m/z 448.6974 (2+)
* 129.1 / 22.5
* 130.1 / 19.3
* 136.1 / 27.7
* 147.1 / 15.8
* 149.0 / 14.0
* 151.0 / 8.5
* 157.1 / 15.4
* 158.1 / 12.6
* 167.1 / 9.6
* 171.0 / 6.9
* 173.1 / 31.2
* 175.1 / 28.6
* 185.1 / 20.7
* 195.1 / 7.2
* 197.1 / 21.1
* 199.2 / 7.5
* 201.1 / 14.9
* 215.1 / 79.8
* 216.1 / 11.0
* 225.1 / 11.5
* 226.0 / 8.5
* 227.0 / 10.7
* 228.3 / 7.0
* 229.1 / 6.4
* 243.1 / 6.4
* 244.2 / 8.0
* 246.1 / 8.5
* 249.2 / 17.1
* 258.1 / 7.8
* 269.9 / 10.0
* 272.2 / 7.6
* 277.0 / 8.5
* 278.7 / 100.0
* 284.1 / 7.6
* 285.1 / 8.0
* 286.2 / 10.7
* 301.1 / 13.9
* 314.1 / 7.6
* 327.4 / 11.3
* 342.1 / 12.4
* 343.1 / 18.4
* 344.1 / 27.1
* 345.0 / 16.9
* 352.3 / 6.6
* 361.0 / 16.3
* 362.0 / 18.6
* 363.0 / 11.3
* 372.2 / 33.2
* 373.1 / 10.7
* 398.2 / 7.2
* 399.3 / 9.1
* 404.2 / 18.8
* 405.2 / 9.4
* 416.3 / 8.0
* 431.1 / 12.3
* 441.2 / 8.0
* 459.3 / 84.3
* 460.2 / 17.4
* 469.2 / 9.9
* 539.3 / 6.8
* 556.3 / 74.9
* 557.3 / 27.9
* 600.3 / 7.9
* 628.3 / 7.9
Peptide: ELPSAGS[Phospho]R
Match confidence: 85%
Not ruled out: ELPS[Phospho]AGSR (prob. 10%)
The peaks do not settle the modification site.
Mods: phosphorylation on S7 | Chemical formula: C33H58N11O16P | Backbone bonds with an ion: 3 of 7 | Protein's organism: Mus musculus | Order not fixed by the main ion series: E1-L2, P3-G6
Identified fragments for the first candidate: 175.1 -> y1; 342.1 -> y2; 243.1 -> b2; 157.1 -> y1-H2O; 244.2 -> y2-H3PO4; 301.1 -> y3-H3PO4; 372.2 -> y4-H3PO4; 459.3 -> y5-H3PO4; 539.3 -> y5-H2O; 556.3 -> y6-H3PO4; 278.7 -> y6-H3PO4 2+; 225.1 -> b2-H2O; 215.1 -> a2; 373.1 -> y4-H3PO4 isotope; 460.2 -> y5-H3PO4 isotope

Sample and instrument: Organism(s): Mus musculus. The instrument in this experiment was Orbitrap Fusion Lumos. Fragments were measured at unit resolution, so match them within 0.5 m/z.